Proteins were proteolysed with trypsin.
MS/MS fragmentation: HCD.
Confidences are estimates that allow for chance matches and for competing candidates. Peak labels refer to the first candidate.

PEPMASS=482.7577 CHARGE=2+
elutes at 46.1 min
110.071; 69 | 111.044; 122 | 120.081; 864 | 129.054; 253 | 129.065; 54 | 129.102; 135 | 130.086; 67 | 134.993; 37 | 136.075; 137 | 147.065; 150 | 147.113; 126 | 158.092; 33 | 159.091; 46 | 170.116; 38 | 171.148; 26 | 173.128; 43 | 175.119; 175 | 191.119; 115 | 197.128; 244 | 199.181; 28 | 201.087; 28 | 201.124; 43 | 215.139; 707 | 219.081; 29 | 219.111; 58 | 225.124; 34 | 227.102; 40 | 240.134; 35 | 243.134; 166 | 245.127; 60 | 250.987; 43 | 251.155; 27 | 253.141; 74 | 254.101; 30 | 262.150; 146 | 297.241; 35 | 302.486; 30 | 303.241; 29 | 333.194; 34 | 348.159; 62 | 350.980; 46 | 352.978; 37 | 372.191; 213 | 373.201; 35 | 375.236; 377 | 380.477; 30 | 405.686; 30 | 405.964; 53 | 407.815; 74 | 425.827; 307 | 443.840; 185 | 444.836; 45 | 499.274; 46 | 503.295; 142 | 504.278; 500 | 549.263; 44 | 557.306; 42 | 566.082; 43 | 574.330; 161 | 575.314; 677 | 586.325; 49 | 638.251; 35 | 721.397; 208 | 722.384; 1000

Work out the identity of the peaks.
[(175.119, "y1"), (262.150, "y2"), (375.236, "y3"), (504.278, "y4"), (575.314, "y5"), (722.384, "y6"), (243.134, "b2"), (158.092, "y1-17"), (245.127, "y2-17"), (557.306, "y5-18"), (225.124, "b2-18"), (372.191, "b3-18"), (215.139, "a2"), (173.128, "int LS-28"), (191.119, "int FA-28"), (201.087, "int AQ[Deamidated]"), (201.124, "int LS"), (219.111, "int FA"), (120.081, "Imm-F")]

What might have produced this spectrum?
EIFAQ[Deamidated]LSR
Reliability: near certain

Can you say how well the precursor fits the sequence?
We calculate m/z 482.7585, so the error is -1.8 ppm.

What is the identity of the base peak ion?
The peak at m/z 722.384 belongs to y6, i.e. the last 6 residues (FAQLSR), charge 1+.